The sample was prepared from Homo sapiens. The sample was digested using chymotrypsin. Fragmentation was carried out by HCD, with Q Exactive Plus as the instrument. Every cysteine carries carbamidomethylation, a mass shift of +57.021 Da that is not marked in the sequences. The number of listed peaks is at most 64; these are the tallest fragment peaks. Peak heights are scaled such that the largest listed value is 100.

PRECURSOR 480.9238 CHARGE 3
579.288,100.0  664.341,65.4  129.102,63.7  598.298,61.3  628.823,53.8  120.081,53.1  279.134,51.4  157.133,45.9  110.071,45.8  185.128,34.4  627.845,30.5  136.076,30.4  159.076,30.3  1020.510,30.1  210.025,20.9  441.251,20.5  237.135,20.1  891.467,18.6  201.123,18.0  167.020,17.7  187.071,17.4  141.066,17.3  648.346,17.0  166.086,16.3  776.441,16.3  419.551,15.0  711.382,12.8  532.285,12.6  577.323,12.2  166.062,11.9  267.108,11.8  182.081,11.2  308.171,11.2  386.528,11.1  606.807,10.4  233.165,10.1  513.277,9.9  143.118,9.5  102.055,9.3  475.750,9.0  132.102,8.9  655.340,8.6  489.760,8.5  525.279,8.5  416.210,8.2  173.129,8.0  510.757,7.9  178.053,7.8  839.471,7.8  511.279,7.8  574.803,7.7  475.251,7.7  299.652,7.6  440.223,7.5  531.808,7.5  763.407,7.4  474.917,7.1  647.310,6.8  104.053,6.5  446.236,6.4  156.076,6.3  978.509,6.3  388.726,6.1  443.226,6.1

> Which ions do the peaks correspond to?
579.29 = y9^2+ | 664.34 = y11^2+ | 628.82 = y10^2+ | 279.13 = y2 | 157.13 = a2 | 110.07 = imm. H | 185.13 = b2 | 136.08 = imm. Y | 1020.51 = y8 | 237.14 = int VH | 891.47 = y7 | 648.35 = y5 | 776.44 = y6 | 419.55 = y10^3+ | 532.29 = b9^2+ | 267.11 = int HE | 182.08 = y1 | 308.17 = int AVH | 386.53 = y9^3+ | 102.06 = imm. E | 655.34 = y11-H2O^2+ | 510.76 = y8^2+ | 475.25 = precursor-NH3^3+ | 474.92 = precursor-H2O^3+ | 647.31 = b6-H2O | 446.24 = y7^2+ | 388.73 = y6^2+ | 443.23 = y11^3+

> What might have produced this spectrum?
LAVHEDKNRVPY
How sure: near certain, 99%
Alternatives: none in contention